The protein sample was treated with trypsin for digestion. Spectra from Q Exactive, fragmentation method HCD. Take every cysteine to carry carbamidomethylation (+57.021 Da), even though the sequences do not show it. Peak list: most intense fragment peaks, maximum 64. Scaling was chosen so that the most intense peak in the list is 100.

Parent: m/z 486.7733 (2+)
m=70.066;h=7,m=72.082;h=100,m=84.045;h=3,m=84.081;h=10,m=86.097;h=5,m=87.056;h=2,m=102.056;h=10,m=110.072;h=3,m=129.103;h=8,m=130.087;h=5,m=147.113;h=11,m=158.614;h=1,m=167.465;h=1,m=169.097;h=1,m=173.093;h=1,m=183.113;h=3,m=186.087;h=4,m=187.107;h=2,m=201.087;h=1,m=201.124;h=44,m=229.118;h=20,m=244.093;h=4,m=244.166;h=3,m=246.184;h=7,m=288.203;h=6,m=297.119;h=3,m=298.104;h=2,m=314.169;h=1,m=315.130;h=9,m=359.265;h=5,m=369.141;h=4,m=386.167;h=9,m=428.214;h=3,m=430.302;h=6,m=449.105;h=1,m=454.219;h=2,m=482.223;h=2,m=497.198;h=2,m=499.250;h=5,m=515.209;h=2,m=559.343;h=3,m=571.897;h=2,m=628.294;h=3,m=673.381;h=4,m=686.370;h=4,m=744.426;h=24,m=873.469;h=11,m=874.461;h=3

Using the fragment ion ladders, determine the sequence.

The precursor is at m/z 486.7733, its charge is 2+, and its neutral mass is 971.532 Da.

y series, read from the C-terminus, starting from water plus a proton (19.018):
y1 147.113: +128.095 = K
y2 246.184: +99.071 = V
y3 359.265: +113.081 = L/I
y4 430.302: +71.037 = A
y5 559.343: +129.041 = E
y6 673.381: +114.038 = N
y7 744.426: +71.045 = A
y8 873.469: +129.043 = E
Beyond the last y ion, up to the whole peptide (MH+): 99.07 = V

The match is the peptide VEANEALVK. Its calculated mass is 971.529 Da. The masses do not tell L from I, so that choice is not read from the ladders.

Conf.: 0.99
Explained peaks:
imm(V) 72.082
imm(E-H2O) 84.045
imm(K-NH3) 84.081
imm(L/I) 86.097
imm(N) 87.056
imm(E) 102.056
y1-H2O 129.103
y1-NH3 130.087
y1 147.113
EA-CO internal 173.093
AN internal 186.087
EA internal 201.087
a2 201.124
b2 229.118
NE internal 244.093
y2 246.184
EAN-H2O internal 297.119
EAL internal 314.169
EAN internal 315.130
y3 359.265
ANEA internal 386.167
NEAL internal 428.214
y4 430.302
y5 559.343
y6 673.381
y7 744.426
y8 873.469